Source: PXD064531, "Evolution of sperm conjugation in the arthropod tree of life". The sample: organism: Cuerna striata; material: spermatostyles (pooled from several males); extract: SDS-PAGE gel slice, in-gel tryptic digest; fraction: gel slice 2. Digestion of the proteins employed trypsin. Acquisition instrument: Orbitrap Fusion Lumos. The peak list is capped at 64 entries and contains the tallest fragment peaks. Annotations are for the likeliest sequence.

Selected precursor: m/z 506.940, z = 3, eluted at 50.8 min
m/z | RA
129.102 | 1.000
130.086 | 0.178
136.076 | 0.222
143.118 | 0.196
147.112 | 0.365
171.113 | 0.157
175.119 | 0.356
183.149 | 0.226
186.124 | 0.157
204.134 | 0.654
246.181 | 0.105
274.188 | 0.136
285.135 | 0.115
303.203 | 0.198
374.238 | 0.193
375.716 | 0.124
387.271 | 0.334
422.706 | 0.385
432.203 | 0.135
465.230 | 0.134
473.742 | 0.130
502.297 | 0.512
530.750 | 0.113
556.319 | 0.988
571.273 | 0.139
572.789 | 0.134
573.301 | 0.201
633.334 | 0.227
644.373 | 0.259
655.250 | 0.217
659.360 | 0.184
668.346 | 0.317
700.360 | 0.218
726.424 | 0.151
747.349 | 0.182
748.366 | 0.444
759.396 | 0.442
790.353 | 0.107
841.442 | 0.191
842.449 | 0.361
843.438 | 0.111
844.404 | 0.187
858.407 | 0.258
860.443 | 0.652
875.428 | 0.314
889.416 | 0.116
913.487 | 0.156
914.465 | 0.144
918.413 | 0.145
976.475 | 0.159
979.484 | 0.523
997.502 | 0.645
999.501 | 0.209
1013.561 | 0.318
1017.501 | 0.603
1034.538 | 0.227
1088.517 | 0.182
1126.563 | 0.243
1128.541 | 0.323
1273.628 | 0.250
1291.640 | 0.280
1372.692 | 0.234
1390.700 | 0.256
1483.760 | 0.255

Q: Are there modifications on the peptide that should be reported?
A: No, nothing to report.

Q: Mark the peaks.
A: 129.102 is y1-H2O, 204.134 is y2, 860.443 is y9, 997.502 is y10, 1017.501 is b9, 979.484 is y10-H2O, 502.297 is y5, 759.396 is y8, 147.112 is y1, 1128.541 is b10-NH3, 875.428 is b7, 1291.640 is y12, 644.373 is y7, 858.407 is b7-NH3, 1390.700 is y13, 1273.628 is y12-H2O, 1126.563 is y11-H2O, 1372.692 is b13, 999.501 is b9-H2O, 303.203 is y3, 143.118 is int. AV-CO, 374.238 is y4, 659.360 is b5, 130.086 is y1-NH3, 186.124 is y2-H2O, 171.113 is int. AV, 432.203 is int. FFH, 465.230 is b8-NH3++, 572.789 is y11++, 473.742 is b8++, 285.135 is int. FH

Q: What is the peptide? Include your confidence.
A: KVFFHTDAAQAVGK 0.99

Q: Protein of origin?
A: cysteine desulfurase (g.33383, A0A1B6GW21, Cuerna arida), residues 229 to 242 (other genes whose proteins hold it: 1).

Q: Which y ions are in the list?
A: y1, y2, y3, y4, y5, y7, y8, y9, y10, y11, y12 and y13.

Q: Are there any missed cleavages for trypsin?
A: 1, namely after K1.